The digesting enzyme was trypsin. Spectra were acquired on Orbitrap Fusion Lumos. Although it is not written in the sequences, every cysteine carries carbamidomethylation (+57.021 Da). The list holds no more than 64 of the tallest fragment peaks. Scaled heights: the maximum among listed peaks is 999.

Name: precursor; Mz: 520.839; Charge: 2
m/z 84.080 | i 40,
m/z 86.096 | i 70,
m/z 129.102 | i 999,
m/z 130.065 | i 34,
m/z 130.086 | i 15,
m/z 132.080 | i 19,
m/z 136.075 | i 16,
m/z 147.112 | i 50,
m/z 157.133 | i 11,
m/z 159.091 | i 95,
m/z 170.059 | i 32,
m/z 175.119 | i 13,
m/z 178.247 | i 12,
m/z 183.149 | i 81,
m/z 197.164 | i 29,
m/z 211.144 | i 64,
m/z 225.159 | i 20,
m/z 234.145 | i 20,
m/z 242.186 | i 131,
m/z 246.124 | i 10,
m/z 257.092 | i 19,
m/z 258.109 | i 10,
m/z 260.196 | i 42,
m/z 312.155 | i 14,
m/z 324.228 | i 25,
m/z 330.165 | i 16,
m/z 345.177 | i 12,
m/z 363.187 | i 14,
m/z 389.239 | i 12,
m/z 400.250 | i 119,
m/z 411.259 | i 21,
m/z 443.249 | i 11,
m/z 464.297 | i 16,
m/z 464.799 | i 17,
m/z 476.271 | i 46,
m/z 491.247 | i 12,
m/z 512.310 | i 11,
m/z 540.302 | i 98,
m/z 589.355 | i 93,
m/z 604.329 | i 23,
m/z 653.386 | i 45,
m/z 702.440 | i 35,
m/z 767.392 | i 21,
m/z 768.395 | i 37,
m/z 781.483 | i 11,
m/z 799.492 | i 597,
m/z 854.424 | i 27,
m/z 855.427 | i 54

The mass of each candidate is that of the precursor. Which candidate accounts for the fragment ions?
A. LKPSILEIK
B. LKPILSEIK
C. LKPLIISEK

LKPILSEIK, candidate B. The matched b and y ions number 9 for A, 11 for B and 9 for C.

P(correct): 0.99
Labelled peaks:
- y1-H2O, 129.102
- y7, 799.492
- b2, 242.186
- y7^2, 400.250
- int(PILSE), 540.302
- y5, 589.355
- imm(L/I), 86.096
- y1, 147.112
- y4, 476.271
- int(PILSEI), 653.386
- y2, 260.196
- imm(K-NH3), 84.080
- y6, 702.440
- int(PIL), 324.228
- int(PILS), 411.259
- b2-NH3, 225.159
- y8^2 isotope, 464.799
- int(LSE), 330.165
- y8^2, 464.297
- y1-NH3, 130.086
- int(LSE-H2O), 312.155
- y3, 389.239
- int(ILSE), 443.249
- b7, 781.483
Likely also present: WSYLQESK (2+, m/z 520.76): y2 234.145, y3 363.187, y4 491.247, y5 604.329, y6 767.392, y7 854.424